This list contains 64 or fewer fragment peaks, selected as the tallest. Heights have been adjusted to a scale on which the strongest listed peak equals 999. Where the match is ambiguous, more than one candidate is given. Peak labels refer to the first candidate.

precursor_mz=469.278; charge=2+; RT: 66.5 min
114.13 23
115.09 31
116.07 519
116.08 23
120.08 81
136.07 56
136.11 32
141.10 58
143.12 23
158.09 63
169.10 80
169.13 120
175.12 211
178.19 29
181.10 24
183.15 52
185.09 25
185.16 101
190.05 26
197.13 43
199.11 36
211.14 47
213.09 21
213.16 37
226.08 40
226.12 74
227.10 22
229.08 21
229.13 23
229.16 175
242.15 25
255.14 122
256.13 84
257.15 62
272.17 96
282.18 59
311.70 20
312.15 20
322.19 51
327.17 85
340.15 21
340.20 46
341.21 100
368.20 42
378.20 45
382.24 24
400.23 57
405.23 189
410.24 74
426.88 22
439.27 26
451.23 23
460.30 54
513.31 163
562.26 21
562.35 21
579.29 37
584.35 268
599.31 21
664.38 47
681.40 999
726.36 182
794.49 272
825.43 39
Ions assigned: 681.40 = y6; 116.07 = a1; 794.49 = y7; 584.35 = y5; 175.12 = y1; 229.16 = a2; 513.31 = y4; 255.14 = y2-NH3; 341.21 = y6²⁺; 272.17 = y2; 169.10 = internal-PA; 226.12 = internal-QP; 410.24 = internal-PAIQ; 158.09 = y1-NH3; 257.15 = b2; 282.18 = internal-LPA; 141.10 = internal-PA-CO; 400.23 = y3; 183.15 = internal-LP-CO; 664.38 = y6-NH3; 211.14 = internal-LP; 242.15 = internal-IQ
Top hit: [+28.0313]-DLPAIQPR
Match probability: 90%
Alternative assignments: none found
Modifications: dimethylation on the N-terminus | Monoisotopic mass: 936.5393 Da | Cleavages seen: 7 of 7 | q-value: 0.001 | Source protein: Pyridoxal phosphate homeostasis protein (Plpbp, Q9Z2Y8) | Taxon: Mus musculus | Measured neutral mass: 936.541 Da | Order taken from the database: none

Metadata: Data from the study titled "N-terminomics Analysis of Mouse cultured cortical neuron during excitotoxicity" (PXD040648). The biological source of the sample is Mus musculus. The sample: strain: C57BL/6; material: primary cortical neurons (embryonic, 7 days in vitro); medium: neurobasal medium with B27; extract: N-terminal peptide enrichment (TAILS); fraction: fraction 1. Digestion of the proteins employed trypsin. The instrument was LTQ Orbitrap, and the fragmentation method was HCD.